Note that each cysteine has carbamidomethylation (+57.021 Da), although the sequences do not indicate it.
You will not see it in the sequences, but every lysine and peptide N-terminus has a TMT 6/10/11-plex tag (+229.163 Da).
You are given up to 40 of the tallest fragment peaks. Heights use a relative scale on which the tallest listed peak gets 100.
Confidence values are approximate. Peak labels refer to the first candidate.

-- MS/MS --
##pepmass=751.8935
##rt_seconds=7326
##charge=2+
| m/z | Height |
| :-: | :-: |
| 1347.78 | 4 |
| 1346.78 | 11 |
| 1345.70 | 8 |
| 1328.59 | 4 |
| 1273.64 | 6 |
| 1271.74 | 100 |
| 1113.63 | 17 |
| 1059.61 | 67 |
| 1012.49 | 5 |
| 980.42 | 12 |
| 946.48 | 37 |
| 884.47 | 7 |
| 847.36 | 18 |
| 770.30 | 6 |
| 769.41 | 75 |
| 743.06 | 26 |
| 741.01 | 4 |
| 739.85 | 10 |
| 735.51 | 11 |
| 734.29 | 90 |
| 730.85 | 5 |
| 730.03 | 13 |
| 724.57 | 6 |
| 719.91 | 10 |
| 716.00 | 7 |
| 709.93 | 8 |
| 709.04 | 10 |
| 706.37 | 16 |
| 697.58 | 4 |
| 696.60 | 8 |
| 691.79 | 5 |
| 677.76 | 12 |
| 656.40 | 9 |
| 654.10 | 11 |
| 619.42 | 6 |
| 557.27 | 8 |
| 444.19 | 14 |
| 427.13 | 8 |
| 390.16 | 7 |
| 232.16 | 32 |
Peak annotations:
232.16 → y2
444.19 → y4
557.27 → y5
656.40 → y6
769.41 → y7
884.47 → y8
1012.49 → y9
1113.63 → y10
390.16 → b1
619.42 → b3
734.29 → b4
847.36 → b5
946.48 → b6
1059.61 → b7
1271.74 → b9
1328.59 → b10
427.13 → y4-NH3
706.37 → a4
743.06 → p-H2O 2+
770.30 → y7 isotope
Interpretation: CTQDIVLPDGR
Conf.: 99%
PTMs: only the fixed ones; Explained intensity: 77%; Bonds covered: 9 of 10; Precursor neutral mass: 1501.772 Da

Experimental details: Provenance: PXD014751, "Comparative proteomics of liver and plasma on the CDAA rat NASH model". Species sampled: Rattus norvegicus. Conditions of this sample: strain: Han Wistar (RjHan:WI); time: 12 weeks on diet; diet: CDAA and CSAA animals mixed in one TMT plex. Protein cleavage by trypsin. Tandem mass spectra were obtained on Orbitrap Fusion Lumos by means of CID fragmentation. The fragment scans are low resolution (about ±0.5 m/z).